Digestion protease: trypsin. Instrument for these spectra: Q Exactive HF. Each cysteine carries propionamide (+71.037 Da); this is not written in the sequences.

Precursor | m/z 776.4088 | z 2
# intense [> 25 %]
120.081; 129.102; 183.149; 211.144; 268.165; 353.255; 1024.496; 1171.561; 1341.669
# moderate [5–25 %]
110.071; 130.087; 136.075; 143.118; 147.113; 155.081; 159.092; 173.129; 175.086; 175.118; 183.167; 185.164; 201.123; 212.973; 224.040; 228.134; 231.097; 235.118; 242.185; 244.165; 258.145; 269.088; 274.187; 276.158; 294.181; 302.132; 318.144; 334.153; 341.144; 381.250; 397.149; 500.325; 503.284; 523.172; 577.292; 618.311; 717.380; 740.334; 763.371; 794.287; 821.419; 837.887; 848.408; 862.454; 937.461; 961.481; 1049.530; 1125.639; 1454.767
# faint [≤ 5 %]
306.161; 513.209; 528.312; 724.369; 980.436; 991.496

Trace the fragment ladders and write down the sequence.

The precursor ion at m/z 776.4088 carries charge 2+, so its neutral mass is 1550.803 Da.

y fragments, read from the C-terminus, starting with one water and one proton (19.018):
y1 147.113: +128.095 = K
y2 276.158: +129.045 = E
y4 503.284: +227.126 = maybe A + R, or L/I + N, or Q + V; order not shown
y5 618.311: +115.027 = D
y6 717.380: +99.069 = V
y8 937.461: +220.081 = maybe G + Y; order not shown
y9 1024.496: +87.035 = S
y10 1171.561: +147.065 = F
y12 1341.669: +170.108 = maybe A + V, or G + L/I; order not shown
y13 1454.767: +113.098 = L/I
Delta mass, final y ion to intact peptide (MH+): 97.04 = P

b-ion series, N-terminus onward, starting at 1.007 (a proton):
b2 211.144: +210.137 = maybe L/I + P; order not shown
b3 268.165: +57.021 = G
b4 381.250: +113.085 = L/I
b5 528.312: +147.062 = F
b 1049.530: +521.218 = a stretch of undetermined residues

The steps fix PLGLFS<gap 220.081>VD<gap 227.126>EK, where a mass stands for residues that they leave open. Read L as L or I.

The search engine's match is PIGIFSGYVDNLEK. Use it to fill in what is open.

220.081 Da is GY, whose residues add up to 220.085.
227.126 Da is NL, whose residues add up to 227.127.
The peptide's calculated mass is 1550.798 Da.

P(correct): 0.99
Fragment assignments:
147.11 → y1
276.16 → y2
503.28 → y4
618.31 → y5
717.38 → y6
937.46 → y8
1024.50 → y9
1171.56 → y10
1341.67 → y12
1454.77 → y13
211.14 → b2
268.17 → b3
381.25 → b4
528.31 → b5
1049.53 → b10
129.10 → y1-H2O
130.09 → y1-NH3
258.15 → y2-H2O
183.15 → a2
353.26 → a4
500.33 → a5
228.13 → int NL
120.08 → imm(F)
136.08 → imm(Y)